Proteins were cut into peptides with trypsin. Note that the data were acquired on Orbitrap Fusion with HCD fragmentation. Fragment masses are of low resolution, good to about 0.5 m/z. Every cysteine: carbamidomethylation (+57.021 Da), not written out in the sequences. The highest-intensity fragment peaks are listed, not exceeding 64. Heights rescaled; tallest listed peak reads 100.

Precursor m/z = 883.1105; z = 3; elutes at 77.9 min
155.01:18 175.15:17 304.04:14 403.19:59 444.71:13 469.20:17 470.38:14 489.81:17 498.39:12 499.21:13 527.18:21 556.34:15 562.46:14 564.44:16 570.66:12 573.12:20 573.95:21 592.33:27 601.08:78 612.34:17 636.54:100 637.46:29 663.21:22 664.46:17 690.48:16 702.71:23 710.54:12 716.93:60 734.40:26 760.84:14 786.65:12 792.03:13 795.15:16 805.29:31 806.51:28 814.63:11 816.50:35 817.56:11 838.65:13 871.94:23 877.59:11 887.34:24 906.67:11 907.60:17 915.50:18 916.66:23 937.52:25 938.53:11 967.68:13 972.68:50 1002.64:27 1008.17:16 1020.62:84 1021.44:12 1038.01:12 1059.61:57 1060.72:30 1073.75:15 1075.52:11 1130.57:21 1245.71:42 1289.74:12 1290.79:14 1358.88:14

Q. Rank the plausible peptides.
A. [-17.0265]-QIAMHVAATNPTALDASGVDQAVVER
Estimated probability: 0.99

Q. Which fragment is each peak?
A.
175.15	y1
304.04	y2
403.19	y3
556.34	y5-NH3
564.44	b5
636.54	b13-H2O++
663.21	b6
734.40	b7
795.15	b16++
805.29	b8
814.63	y16++
816.50	y7
817.56	y7 isotope
838.65	b17++
906.67	b9
907.60	b19-H2O++
915.50	y8
916.66	b19++
972.68	y9
1020.62	b10
1021.44	b10 isotope
1038.01	b21++
1059.61	y10
1060.72	y10 isotope
1073.75	b22++
1130.57	y11
1245.71	y12
1289.74	b13
1358.88	y13

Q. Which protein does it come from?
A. Elongation factor Ts (tsf, A9W4G4), residues 188 to 213.

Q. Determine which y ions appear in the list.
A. y1, y2, y3, y7, y8, y9, y10, y11, y12, y13 and y16.